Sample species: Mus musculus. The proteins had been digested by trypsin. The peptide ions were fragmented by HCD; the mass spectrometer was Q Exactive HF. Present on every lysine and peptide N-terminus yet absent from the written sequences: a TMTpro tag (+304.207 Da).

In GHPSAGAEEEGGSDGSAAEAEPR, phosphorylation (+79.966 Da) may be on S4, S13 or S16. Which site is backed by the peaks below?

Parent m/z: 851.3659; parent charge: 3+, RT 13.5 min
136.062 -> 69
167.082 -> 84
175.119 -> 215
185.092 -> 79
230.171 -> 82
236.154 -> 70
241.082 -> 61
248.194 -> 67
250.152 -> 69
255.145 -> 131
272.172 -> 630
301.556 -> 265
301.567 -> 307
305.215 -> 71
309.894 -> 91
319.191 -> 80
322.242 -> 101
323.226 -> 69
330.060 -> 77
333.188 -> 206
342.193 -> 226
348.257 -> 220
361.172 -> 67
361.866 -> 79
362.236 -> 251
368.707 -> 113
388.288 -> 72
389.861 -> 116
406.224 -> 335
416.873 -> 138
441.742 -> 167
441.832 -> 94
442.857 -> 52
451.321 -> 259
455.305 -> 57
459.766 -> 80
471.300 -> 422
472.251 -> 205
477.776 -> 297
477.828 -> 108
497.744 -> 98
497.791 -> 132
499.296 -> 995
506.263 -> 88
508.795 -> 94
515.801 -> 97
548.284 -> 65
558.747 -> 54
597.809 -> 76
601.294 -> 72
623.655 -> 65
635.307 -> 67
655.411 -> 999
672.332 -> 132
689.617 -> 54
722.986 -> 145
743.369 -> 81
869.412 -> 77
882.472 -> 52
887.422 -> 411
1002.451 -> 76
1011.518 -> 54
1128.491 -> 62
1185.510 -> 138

Placement on S13 fits y9 at 887.422 and y10 at 1002.451; placement on S16 does not. Localization to S13 is in line with b4++ at 342.193, b6++ at 406.224 and b7++ at 441.742; localization to S4 is not. The site turns out to be S13: GHPSAGAEEEGGS[Phospho]DGSAAEAEPR.

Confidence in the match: 99%
Assigned peaks:
  167.082 internal PS-H2O
  175.119 y1
  185.092 internal PS
  250.152 b2++
  255.145 y2-NH3
  272.172 y2
  305.215 tag ion
  333.188 b4-H2O++
  342.193 b4++
  362.236 b1
  368.707 b5-H2O++
  406.224 b6++
  441.742 b7++
  471.300 a2
  472.251 y4
  499.296 b2
  506.263 b8++
  601.294 y5
  635.307 b10++
  672.332 y6
  743.369 y7
  869.412 y9-H2O
  882.472 b7
  887.422 y9
  1002.451 y10
  1011.518 b8
  1128.491 y12-H3PO4
  1185.510 y13-H3PO4